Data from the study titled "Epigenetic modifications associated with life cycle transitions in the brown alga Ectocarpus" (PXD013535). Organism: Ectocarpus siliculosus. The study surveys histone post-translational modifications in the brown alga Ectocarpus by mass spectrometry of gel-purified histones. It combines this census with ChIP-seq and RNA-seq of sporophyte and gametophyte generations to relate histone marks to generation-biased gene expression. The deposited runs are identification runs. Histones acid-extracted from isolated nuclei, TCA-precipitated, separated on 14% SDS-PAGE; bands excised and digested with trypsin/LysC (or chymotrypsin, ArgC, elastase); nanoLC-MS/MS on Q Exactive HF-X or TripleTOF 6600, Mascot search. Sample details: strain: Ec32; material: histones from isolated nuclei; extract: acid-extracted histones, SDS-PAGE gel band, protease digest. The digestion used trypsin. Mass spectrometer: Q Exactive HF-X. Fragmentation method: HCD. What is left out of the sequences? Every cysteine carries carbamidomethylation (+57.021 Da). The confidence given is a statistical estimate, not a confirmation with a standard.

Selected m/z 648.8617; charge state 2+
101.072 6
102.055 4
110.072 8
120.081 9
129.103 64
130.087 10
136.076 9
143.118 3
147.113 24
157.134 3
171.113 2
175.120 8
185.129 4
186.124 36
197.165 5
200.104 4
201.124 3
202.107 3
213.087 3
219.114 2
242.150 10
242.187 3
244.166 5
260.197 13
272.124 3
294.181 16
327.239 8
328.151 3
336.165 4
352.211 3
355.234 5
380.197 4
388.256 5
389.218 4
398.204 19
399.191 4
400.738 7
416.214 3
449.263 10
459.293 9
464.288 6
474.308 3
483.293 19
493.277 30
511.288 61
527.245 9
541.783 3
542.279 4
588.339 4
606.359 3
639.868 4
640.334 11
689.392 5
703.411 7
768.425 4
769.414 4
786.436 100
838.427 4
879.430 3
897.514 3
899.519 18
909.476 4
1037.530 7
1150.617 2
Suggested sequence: [Gln->pyro-Glu]-QTGKLPTEAQLK
Conf.: 99%
Close rivals: n/a
Elemental formula: C57H97N15O19
Mass error: +0.3 ppm
Cleavages seen: 9 of 11
Source protein: Geranylgeranyl diphosphate reductase, chloroplastic (GGR, D7FRX5)
Precursor neutral mass: 1295.709 Da
Ion assignments:
- 786.44: y7
- 129.10: y1-H2O
- 511.29: b5
- 186.12: int. GK
- 493.28: b5-H2O
- 147.11: y1
- 398.20: b4
- 483.29: a5
- 899.52: y8
- 260.20: y2
- 640.33: int. PTEAQL
- 130.09: y1-NH3
- 242.15: int. QL
- 527.25: int. PTEAQ
- 459.29: y4
- 1037.53: b10
- 101.07: Imm-Q
- 388.26: y3
- 689.39: y6
- 588.34: y5
- 399.19: int. PTEA
- 380.20: b4-H2O
- 200.10: int. AQ
- 909.48: b9
- 838.43: b8
- 769.41: y7-NH3
- 102.06: Imm-E
- 768.43: y7-H2O
- 328.15: int. PTE
- 213.09: b2
- 242.19: y2-H2O
- 1150.62: b11